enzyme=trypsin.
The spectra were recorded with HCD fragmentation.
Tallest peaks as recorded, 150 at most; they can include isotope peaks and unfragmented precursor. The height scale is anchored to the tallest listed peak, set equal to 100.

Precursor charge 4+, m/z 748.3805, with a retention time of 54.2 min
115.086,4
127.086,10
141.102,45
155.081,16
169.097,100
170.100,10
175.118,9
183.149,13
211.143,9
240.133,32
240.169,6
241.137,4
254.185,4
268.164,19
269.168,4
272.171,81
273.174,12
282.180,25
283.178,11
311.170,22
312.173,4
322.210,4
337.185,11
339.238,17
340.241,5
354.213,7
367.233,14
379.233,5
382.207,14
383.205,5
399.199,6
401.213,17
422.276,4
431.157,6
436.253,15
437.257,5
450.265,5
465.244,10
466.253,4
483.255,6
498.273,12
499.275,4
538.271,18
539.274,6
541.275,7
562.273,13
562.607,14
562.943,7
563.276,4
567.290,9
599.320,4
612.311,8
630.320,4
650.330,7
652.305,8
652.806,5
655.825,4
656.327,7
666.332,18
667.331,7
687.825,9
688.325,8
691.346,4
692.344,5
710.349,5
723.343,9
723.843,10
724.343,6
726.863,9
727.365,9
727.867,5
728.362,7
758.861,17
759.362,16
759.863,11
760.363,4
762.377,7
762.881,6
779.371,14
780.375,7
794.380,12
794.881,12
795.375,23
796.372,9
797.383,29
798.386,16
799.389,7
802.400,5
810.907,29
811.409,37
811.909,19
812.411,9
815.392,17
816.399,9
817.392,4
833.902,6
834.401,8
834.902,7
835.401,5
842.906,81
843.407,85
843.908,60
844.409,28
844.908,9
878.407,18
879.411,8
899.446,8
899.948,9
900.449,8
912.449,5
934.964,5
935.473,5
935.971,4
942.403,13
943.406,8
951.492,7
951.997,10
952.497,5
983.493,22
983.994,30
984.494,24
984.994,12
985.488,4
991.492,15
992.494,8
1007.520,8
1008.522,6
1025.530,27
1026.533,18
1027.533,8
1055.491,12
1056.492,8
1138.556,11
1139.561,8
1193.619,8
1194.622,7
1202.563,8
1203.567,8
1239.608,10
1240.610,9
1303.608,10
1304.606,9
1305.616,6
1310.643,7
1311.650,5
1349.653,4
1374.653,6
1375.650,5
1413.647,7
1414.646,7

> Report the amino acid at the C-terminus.
Residue: arginine (R).

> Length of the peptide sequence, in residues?
The peptide is 28 residues long.

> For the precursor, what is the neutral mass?
The calculation (m/z − 1.00728) × 4 returns 2989.493 Da.

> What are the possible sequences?
- GPLVMTESPLPALPAAAATFLM[Oxidation]EQHEPR: 99%

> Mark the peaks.
127.086  a2
141.102  int PA-28
155.081  b2
169.097  int PA
170.100  int PA isotope
175.118  y1
183.149  int PL-28
211.143  int PL
240.133  int PAA
240.169  a3
241.137  int PAA isotope
268.164  b3
269.168  b3 isotope
272.171  y2
273.174  y2 isotope
282.180  int LPA
311.170  int PAAA
312.173  int PAAA isotope
339.238  a4
340.241  a4 isotope
367.233  b4
379.233  int PLPA
382.207  int PAAAA
383.205  y3-18
401.213  y3
483.255  int PAAAAT
498.273  b5
499.275  b5 isotope
538.271  y4
539.274  y4 isotope
562.273  y15^3+
562.607  y15^3+ isotope
562.943  y15^3+ 2nd isotope
563.276  y15^3+ 3rd isotope
599.320  b6
652.305  y10^2+
652.806  y10^2+ isotope
655.825  y11-64^2+
666.332  y5
667.331  y5 isotope
687.825  y11^2+
688.325  y11^2+ isotope
691.346  y12-64^2+
710.349  b7-18
723.343  y12^2+
723.843  y12^2+ isotope
724.343  y12^2+ 2nd isotope
726.863  y13-64^2+
727.365  y13-64^2+ isotope
727.867  y13-64^2+ 2nd isotope
728.362  y13-64^2+ 3rd isotope
758.861  y13^2+
759.362  y13^2+ isotope
759.863  y13^2+ 2nd isotope
760.363  y13^2+ 3rd isotope
762.377  y14-64^2+
762.881  y14-64^2+ isotope
794.380  y14^2+
794.881  y14^2+ isotope
795.375  y6
796.372  y6 isotope
797.383  b8-18
798.386  b8-18 isotope
799.389  b8-18 2nd isotope
810.907  y15-64^2+
811.409  y15-64^2+ isotope
811.909  y15-64^2+ 2nd isotope
812.411  y15-64^2+ 3rd isotope
815.392  b8
816.399  b8 isotope
833.902  y15-18^2+
834.401  y15-18^2+ isotope
834.902  y15-18^2+ 2nd isotope
835.401  y15-18^2+ 3rd isotope
842.906  y15^2+
843.407  y15^2+ isotope
843.908  y15^2+ 2nd isotope
844.409  y15^2+ 3rd isotope
878.407  y7-64
879.411  y7-64 isotope
899.446  y16^2+
899.948  y16^2+ isotope
900.449  y16^2+ 2nd isotope
912.449  b9
934.964  y17^2+
935.473  y17^2+ isotope
935.971  y17^2+ 2nd isotope
942.403  y7
943.406  y7 isotope
951.492  y18-64^2+
951.997  y18-64^2+ isotope
952.497  y18-64^2+ 2nd isotope
983.493  y18^2+
983.994  y18^2+ isotope
984.494  y18^2+ 2nd isotope
984.994  y18^2+ 3rd isotope
991.492  y8-64
992.494  y8-64 isotope
1007.520  b10-18
1008.522  b10-18 isotope
1025.530  b10
1026.533  b10 isotope
1027.533  b10 2nd isotope
1055.491  y8
1056.492  y8 isotope
1138.556  y9-64
1139.561  y9-64 isotope
1193.619  b12
1194.622  b12 isotope
1202.563  y9
1203.567  y9 isotope
1239.608  y10-64
1240.610  y10-64 isotope
1303.608  y10
1304.606  y10 isotope
1305.616  y10 2nd isotope
1310.643  y11-64
1311.650  y11-64 isotope
1374.653  y11
1375.650  y11 isotope

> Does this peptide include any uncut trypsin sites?
Count: 0.

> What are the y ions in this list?
y1, y2, y3, y4, y5, y6, y7, y8, y9, y10, y11, y12, y13, y14, y15, y16, y17 and y18.

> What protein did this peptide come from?
BBSome complex member BBS1 (BBS1, Q8NFJ9), residues 73 to 100.

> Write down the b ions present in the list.
b2, b3, b4, b5, b6, b8, b9, b10 and b12.